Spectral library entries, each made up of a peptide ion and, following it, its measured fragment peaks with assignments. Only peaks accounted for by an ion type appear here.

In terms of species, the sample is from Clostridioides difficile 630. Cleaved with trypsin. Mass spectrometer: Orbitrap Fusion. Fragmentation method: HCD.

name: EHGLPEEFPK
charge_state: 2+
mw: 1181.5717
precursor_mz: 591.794
mass_to_charge: [147.112,195.088,226.155,227.102,239.114,244.166,249.098,267.109,277.117,306.120,324.130,356.145,409.220,419.205,437.214,503.215,520.277,527.271,534.268,582.786,746.372,859.461,916.479]
rel: [22,16,25,16,8,100,61,75,10,61,63,42,11,20,20,36,15,26,9,25,96,9,64]
assignment: ["y1","HG internal","y2-H2O","PE internal","a2","y2","b2-H2O","b2","EF internal","b3-H2O","b3","PEE internal","a4","b4-H2O","b4","PEEF internal","y4","y9(2+)","b5","precursor-H2O(2+)","y6","y7","y8"]
Conf.: firm, 99%

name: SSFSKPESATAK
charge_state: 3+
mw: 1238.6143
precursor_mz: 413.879
mass_to_charge: [147.076,147.112,175.071,218.150,314.135,319.197,352.185,390.231,407.720,477.267,557.258,606.311,616.315,685.357,703.362]
rel: [41,18,15,12,13,12,15,7,6,16,6,10,15,13,100]
assignment: ["a2","y1","b2","y2","PES internal","y3","y7(2+)","y4","y8-NH3(2+)","y5","PESATA internal","y6","b6-H2O","y7-H2O","y7"]
Conf.: firm, 99%

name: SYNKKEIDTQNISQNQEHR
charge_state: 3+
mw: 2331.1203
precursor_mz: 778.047
mass_to_charge: [175.119,223.108,230.115,243.146,251.105,312.180,441.216,449.713,569.282,604.307,621.338,652.813,661.329,683.323,750.385,794.368,811.380,881.394,898.411,978.500,1011.492,1125.533,1207.602]
rel: [20,56,4,9,13,22,6,11,9,9,6,5,13,24,10,6,21,13,100,9,19,23,6]
assignment: ["y1","a2","TQ internal","NK internal","b2","y2","y3","y7(2+)","y4","b10(2+)","b5","b11-NH3(2+)","b11(2+)","y5","b6","y6-NH3","y6","y7-NH3","y7","b8","y8","y9","b10"]
Conf.: firm, 99%